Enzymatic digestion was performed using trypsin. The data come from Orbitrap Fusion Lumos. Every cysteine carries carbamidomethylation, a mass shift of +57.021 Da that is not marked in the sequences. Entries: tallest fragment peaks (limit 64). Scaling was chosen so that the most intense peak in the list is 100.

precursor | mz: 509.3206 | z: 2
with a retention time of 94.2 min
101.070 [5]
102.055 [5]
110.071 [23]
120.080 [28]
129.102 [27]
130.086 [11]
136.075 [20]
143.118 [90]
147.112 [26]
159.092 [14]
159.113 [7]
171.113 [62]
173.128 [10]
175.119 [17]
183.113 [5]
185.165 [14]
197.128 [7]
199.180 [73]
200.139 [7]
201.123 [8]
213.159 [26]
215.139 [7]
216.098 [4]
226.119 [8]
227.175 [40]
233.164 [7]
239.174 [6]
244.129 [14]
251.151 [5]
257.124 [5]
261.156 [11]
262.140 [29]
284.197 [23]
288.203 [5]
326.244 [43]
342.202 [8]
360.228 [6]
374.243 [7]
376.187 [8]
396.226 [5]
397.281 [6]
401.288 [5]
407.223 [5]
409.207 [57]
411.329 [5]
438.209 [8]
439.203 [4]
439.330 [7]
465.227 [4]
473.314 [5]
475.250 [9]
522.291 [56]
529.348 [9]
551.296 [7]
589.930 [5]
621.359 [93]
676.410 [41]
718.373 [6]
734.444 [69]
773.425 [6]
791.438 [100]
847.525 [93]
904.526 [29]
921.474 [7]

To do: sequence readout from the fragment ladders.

The precursor appears at m/z 509.3206 with charge 2+; its neutral mass is 1016.627 Da.

In the y series, reading runs from the C-terminus and begins at water plus a proton (19.018):
y1 147.112: +128.094 = K
y2 262.140: +115.028 = D
y3 409.207: +147.067 = F
y4 522.291: +113.084 = L/I
y5 621.359: +99.068 = V
y6 734.444: +113.085 = L/I
y7 847.525: +113.081 = L/I
Subtract the last y ion from the whole peptide (MH+): 170.11 = a gap that could be A + V, or G + L/I

Beginning at a proton (1.007), read the b ions from the N-terminus:
b2 171.113: +170.106 = a gap that could be A + V, or G + L/I
b3 284.197: +113.084 = L/I
b4 397.281: +113.084 = L/I

Result: {170.106}LLVLFDK, incomplete where a mass is shown. Leu and Ile weigh the same, so both are written L.

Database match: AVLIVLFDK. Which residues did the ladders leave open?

170.106 Da is AV, whose residues add up to 170.106.
The whole peptide comes to 1016.627 Da, against 1016.627 measured.

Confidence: very high
Fragment ions:
F immonium 120.080
y1-H2O 129.102
y1-NH3 130.086
a2 143.118
y1 147.112
b2 171.113
int(VL-CO) 185.165
int(LI-CO) 199.180
int(VL) 213.159
int(LI) 227.175
y2-H2O 244.129
y2 262.140
b3 284.197
int(VLI) 326.244
int(VLF) 360.228
int(LFD) 376.187
b4 397.281
y3 409.207
int(LIVL) 439.330
int(IVLF) 473.314
y4 522.291
y5 621.359
y6 734.444
y7 847.525